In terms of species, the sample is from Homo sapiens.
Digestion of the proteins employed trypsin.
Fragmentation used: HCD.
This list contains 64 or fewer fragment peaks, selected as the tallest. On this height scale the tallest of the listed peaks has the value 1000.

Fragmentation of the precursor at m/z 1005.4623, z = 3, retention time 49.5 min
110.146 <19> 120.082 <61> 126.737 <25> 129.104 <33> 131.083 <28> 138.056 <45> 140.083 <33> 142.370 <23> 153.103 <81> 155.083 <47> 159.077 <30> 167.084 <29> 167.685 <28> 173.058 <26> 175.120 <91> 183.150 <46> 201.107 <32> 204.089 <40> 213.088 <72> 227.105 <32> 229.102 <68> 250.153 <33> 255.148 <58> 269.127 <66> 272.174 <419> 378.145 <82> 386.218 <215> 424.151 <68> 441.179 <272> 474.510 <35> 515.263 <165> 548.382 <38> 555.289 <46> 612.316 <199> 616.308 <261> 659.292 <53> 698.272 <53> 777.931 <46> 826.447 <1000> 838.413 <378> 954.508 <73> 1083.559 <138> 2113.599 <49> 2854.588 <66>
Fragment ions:
y1 175.120
y2 272.174
y3 386.218
y4 515.263
y5 616.308
y7 826.447
y8 954.508
y9 1083.559
y2-17 255.148
int. SA-28 131.083
int. PG 155.083
int. SA 159.077
int. GD 173.058
int. PM-28 201.107
int. PD 213.088
int. PM 229.102
int. PGN 269.127
int. PGNGD 441.179
imm F 120.082
Rank 1: (+43.01)-AC(+57.02)KPDLSAETPMFPGNGDEQPLTENPR [0.90]
Mass error: +3.5 ppm
Intensity explained: 66%
Cleavages seen: 8 of 26
From protein: Pro-opiomelanocortin (POMC, P01189)
Neutral mass: 3013.365 Da
Stretches of unproven order: A1-D18, P21-L22